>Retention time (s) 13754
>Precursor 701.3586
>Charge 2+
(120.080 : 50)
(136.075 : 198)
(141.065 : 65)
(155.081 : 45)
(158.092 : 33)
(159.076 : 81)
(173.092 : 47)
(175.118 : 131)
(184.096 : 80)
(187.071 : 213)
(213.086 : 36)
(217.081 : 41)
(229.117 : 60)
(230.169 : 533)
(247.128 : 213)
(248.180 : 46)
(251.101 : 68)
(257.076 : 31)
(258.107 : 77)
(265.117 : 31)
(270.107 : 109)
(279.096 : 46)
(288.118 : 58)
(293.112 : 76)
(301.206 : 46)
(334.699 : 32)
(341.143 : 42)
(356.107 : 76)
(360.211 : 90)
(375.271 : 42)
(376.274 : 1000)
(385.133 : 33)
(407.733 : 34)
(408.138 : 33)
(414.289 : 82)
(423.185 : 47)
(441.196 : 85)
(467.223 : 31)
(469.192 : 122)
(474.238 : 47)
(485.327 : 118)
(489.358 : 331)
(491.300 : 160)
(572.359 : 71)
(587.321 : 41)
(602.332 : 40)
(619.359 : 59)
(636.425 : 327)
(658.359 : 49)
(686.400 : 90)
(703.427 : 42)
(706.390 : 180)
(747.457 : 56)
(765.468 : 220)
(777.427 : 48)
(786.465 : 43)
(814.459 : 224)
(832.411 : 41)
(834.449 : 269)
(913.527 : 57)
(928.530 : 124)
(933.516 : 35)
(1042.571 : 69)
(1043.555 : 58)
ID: ADATDYEFIK(+229.16)
Posterior probability: 99%
PTMs: a TMT 6/10/11-plex tag on K10
Chemical formula: C61[13C]4H97N12[15N]O21
Error: -0.0 ppm
Share of listed intensity explained: 50%
Bond coverage: 8 of 9
Species: Chlamydomonas reinhardtii
Annotated peaks: 120.08: Imm-F, 136.08: Imm-Y, 159.08: a2, 187.07: b2, 230.17: intact tag, 258.11: b3, 270.11: internal-DAT-H2O, 288.12: internal-DAT, 341.14: b4-H2O, 376.27: y1, 408.14: internal-DYE, 489.36: y2, 636.43: y3, 747.46: y4-H2O, 765.47: y4, 928.53: y5, 1043.56: y6

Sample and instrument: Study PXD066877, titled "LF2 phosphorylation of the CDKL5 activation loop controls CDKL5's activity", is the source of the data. Taxonomy: Chlamydomonas reinhardtii. Flagella proteins separated by SDS-PAGE, in-gel trypsin digestion, TMT 6-plex labelling, high-pH reversed-phase fractionation (8 fractions) or Fe-NTA phosphopeptide enrichment; nanoLC C18 on Q Exactive Plus or Orbitrap Fusion. The proteins were cleaved with trypsin. Fragmentation: HCD.